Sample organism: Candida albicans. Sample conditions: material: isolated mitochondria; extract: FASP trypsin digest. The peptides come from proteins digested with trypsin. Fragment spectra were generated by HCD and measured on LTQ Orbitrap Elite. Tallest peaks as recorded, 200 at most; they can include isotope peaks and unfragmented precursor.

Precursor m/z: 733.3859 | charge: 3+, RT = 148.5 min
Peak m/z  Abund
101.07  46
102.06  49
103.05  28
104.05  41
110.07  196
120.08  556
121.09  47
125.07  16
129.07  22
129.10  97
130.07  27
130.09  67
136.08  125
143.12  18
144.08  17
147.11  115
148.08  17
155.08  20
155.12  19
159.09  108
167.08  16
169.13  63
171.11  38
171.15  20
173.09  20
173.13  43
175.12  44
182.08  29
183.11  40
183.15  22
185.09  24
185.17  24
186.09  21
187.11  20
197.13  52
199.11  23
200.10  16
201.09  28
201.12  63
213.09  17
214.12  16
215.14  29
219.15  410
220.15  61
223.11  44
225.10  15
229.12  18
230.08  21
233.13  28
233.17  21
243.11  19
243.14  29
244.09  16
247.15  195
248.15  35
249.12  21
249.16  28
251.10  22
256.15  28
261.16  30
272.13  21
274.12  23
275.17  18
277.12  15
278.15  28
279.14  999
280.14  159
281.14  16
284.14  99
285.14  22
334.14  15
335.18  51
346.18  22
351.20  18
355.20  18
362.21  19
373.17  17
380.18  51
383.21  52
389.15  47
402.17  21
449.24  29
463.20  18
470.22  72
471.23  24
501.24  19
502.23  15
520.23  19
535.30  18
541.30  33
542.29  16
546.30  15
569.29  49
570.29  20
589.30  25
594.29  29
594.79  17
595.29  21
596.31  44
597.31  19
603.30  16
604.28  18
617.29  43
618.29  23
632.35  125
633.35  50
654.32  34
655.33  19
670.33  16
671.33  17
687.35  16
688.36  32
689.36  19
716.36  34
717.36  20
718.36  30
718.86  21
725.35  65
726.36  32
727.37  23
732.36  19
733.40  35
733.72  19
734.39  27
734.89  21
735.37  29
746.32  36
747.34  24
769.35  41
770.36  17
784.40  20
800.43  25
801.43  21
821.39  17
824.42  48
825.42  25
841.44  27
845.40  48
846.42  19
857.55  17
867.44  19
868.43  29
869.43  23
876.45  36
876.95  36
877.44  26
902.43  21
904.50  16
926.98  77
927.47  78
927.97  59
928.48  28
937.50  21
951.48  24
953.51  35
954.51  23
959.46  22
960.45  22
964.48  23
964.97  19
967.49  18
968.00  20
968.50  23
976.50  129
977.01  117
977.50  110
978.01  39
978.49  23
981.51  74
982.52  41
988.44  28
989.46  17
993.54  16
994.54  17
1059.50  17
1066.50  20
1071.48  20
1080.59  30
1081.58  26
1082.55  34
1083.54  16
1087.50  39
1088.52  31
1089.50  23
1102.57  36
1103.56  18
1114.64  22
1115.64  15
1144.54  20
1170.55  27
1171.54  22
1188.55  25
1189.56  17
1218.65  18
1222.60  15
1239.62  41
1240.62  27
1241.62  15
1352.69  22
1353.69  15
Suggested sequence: not identified
Observed mass: 2197.136 Da